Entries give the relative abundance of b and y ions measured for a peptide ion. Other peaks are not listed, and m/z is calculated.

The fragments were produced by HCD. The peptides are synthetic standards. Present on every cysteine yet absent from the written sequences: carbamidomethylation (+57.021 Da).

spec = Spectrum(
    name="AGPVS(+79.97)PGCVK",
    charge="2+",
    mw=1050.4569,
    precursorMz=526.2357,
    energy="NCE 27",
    mz=[462.206,560.286,490.717,727.284,147.113,226.119,826.353,923.406,246.181,325.187,129.066,463.233,406.212,980.427],
    intensity=[100,34,21,21,7,6,6,5,4,4,3,3,1,1],
    ann=["y8++","y5","y9++","y6","y1","b3","y7","y8","y2","b4","b2","y4","y3","y9"]
)

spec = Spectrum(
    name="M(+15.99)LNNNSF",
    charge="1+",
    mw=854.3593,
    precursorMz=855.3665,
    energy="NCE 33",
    mz=[261.127,375.170,489.213,603.255,367.161,595.247,690.288],
    intensity=[100,48,23,20,15,9,8],
    ann=["b2","b3","b4","b5","y3","y5","b6"]
)

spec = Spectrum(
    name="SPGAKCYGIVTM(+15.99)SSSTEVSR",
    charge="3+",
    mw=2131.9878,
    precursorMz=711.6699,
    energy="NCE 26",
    mz=[852.406,934.445,550.748,1100.489,1033.514,678.342,765.374,999.441,821.361,467.726,567.784,591.310,600.282,500.224,517.260,641.302,262.151,361.219,684.818,411.184,490.262,822.374,936.429,1134.561,1199.557,175.119,185.092,441.246],
    intensity=[100,88,62,62,60,52,52,43,30,27,27,27,22,20,20,18,15,12,12,10,10,10,10,10,10,8,5,5],
    ann=["y8","b9","y10++","y10","b10","y6","y7","y9","b8","b9++","b11++","y5","y11++","y9++","b10++","b12++","y2","y3","b13++","b8++","y4","b16++","b18++","b11","y11","y1","b2","b5"]
)

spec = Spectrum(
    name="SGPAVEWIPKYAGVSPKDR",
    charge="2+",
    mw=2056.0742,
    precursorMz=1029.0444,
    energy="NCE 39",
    mz=[1217.664,313.151,242.114,175.119,992.516,412.219,515.294,1330.748,829.453,1516.827,541.262,602.326,758.416,1645.870,727.341,609.336,1120.611,701.394,840.425,290.146,1744.938],
    intensity=[100,33,30,25,14,13,13,13,11,10,9,9,9,7,6,5,5,3,3,2,1],
    ann=["y11","b4","b3","y1","y9","b5","y4","y12","y8","y13","b6","y5","y7","y14","b7","y11++","y10","y6","b8","y2","y15"]
)

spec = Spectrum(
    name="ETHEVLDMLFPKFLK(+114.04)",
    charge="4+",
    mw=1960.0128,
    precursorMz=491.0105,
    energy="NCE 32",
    mz=[746.456,596.267,824.378,261.156,373.732,497.199,374.240,217.139,893.524,955.419,447.266,521.308,649.403,709.352,368.156,1006.608,1068.503,412.693,478.213],
    intensity=[100,51,48,45,37,34,32,30,22,22,21,17,12,10,9,5,4,3,2],
    ann=["y5","b5","b7","y1","y5++","b4","y2","y4+++","y6","b8","y6++","y3","y4","b6","b3","y7","b9","b7++","b8++"]
)

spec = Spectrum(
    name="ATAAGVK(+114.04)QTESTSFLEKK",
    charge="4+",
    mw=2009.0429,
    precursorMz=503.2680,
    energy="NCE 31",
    mz=[173.092,770.404,939.515,848.449,470.261,751.435,589.648,585.306,275.208,517.334,664.403,852.483,147.113,565.969,536.275,883.968,613.327,404.250,819.938,546.961,244.129,649.335,1169.605,376.221,471.256,1068.557,534.782,426.745,315.166,513.939,713.394,372.188,332.705,647.009,1297.663],
    intensity=[100,70,56,51,50,46,44,43,37,34,32,28,27,26,25,25,23,20,19,17,15,15,15,14,12,12,11,10,8,7,7,6,5,5,5],
    ann=["b2","y12++","y8","y14++","y8++","y6","y15+++","y10++","y2","y4","y5","y7","y1","y14+++","b10++","y15++","y16+++","y3","y13++","y13+++","b3","y11++","y10","y6++","b6","y9","y9++","y7++","b4","y12+++","b7","b5","y5++","y17+++","y11"]
)

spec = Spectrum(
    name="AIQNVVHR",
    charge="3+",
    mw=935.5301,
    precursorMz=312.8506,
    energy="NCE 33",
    mz=[175.119,312.178,411.246,510.315,624.358,313.187,185.128,625.367,156.593,206.127,752.416],
    intensity=[100,75,35,18,16,13,4,4,2,2,2],
    ann=["y1","y2","y3","y4","y5","b3","b2","b6","y2++","y3++","y6"]
)